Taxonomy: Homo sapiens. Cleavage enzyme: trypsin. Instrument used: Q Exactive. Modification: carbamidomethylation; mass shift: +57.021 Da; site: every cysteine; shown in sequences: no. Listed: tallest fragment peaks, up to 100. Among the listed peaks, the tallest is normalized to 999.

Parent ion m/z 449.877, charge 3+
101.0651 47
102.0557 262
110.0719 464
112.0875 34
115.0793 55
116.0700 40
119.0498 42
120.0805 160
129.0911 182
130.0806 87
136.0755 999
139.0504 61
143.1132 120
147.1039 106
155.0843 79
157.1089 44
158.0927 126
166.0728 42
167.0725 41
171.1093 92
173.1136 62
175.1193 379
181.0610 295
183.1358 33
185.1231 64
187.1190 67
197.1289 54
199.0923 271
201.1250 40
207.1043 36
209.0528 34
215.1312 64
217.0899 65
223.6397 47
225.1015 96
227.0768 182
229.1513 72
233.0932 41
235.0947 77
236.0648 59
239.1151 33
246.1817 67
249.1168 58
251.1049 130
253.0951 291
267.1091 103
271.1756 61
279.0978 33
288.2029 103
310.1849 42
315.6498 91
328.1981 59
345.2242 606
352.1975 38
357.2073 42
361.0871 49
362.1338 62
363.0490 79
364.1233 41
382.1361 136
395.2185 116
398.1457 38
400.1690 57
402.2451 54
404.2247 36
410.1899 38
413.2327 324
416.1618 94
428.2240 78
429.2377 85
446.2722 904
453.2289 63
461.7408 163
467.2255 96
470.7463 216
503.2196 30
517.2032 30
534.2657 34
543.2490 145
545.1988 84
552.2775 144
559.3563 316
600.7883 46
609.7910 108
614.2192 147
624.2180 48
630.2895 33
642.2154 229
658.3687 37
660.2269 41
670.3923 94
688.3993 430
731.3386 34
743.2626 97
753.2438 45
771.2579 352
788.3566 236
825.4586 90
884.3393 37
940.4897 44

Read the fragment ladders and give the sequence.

With m/z 449.877 and charge 3+, the precursor has a neutral mass of 1346.609 Da.

y series, C-terminal end first, starting from the mass of water plus a proton (19.018):
y1 175.1193: +156.1015 = R
y2 288.2029: +113.0836 = L/I
y3 345.2242: +57.0213 = G
y4 446.2722: +101.0480 = T
y5 559.3563: +113.0841 = L/I
y6 688.3993: +129.0430 = E
y7 825.4586: +137.0593 = H
y8 940.4897: +115.0311 = D
Subtracting the last y ion from MH+: 407.13 = unidentified residues

Sequence with mass gaps: [gap 407.13]DHELTGLR. Read L as L or I.

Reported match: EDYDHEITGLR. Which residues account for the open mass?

EDY accounts for the 407.13 gap (calc. 407.133).
Whole peptide: calculated 1346.610 Da, measured 1346.609.

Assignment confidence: 0.99
Marked peaks: 136.0755 Imm-Y, 446.2722 y4, 345.2242 y3, 110.0719 Imm-H, 688.3993 y6, 175.1193 y1, 771.2579 b6-H2O, 413.2327 y7++, 559.3563 y5, 253.0951 internal DH, 102.0557 a1, 642.2154 b5-H2O, 470.7463 y8++, 461.7408 y8-H2O++, 552.2775 y9++, 382.1361 internal DHE, 251.1049 internal DY-CO, 158.0927 y1-NH3, 609.7910 y10++, 267.1091 internal HE, 288.2029 y2, 670.3923 y6-H2O, 825.4586 y7, 545.1988 internal YDHE, 173.1136 y3++, 271.1756 y2-NH3, 328.1981 y3-NH3, 223.6397 y4++, 600.7883 y10-H2O++, 157.1089 y1-H2O, 940.4897 y8, 364.1233 internal DHE-H2O, 660.2269 b5, 884.3393 b7-H2O, 404.2247 y7-H2O++, 112.0875 Imm-R-NH3, 279.0978 internal DY, 239.1151 internal HE-CO